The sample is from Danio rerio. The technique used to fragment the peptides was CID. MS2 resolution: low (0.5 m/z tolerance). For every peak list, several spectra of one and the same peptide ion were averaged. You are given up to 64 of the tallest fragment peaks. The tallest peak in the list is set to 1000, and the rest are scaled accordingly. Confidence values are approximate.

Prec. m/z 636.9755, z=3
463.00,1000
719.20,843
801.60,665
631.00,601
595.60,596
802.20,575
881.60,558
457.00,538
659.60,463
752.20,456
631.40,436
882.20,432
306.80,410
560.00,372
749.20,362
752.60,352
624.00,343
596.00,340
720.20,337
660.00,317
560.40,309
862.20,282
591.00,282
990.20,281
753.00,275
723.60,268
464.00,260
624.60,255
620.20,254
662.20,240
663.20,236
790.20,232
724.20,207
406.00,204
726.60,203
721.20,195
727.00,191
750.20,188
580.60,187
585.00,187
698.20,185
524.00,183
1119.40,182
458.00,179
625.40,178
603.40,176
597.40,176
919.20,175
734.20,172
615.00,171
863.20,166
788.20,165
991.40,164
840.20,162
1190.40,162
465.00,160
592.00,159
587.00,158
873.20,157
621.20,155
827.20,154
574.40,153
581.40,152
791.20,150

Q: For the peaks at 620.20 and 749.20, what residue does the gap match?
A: Gap of 129.00 observed, consistent with residue mass 129.04 for glutamate (E).

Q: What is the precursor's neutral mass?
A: 1907.905 Da, where the mass equals 3 times (m/z − 1.00728).

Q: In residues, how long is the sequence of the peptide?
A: Peptide length = 17 residues.

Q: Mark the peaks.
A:
  463.00 y4
  719.20 y7
  801.60 b15^2
  631.00 prec-H2O^3
  595.60 b10^2
  881.60 b16^2
  457.00 b4
  659.60 b12^2
  752.20 b14^2
  306.80 y2
  560.00 b9^2
  749.20 b6
  624.00 b11^2
  720.20 y7+i
  862.20 b7
  591.00 y5
  990.20 b8
  723.60 b13^2
  464.00 y4+i
  620.20 b5
  662.20 y6
  790.20 y8
  406.00 y3
  726.60 y13^2
  750.20 b6+i
  580.60 y11^2
  524.00 y10^2
  1119.40 b9
  458.00 b4+i
  919.20 y9
  863.20 b7+i
  840.20 y15^2
  1190.40 b10
  791.20 y8+i

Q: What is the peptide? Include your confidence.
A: {"TQNIYELQEAGAQGVC(cam)K": "99%"}

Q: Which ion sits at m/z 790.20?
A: That peak, m/z 790.20, is y8: the last 8 residues (AGAQGVCK), charge 1+.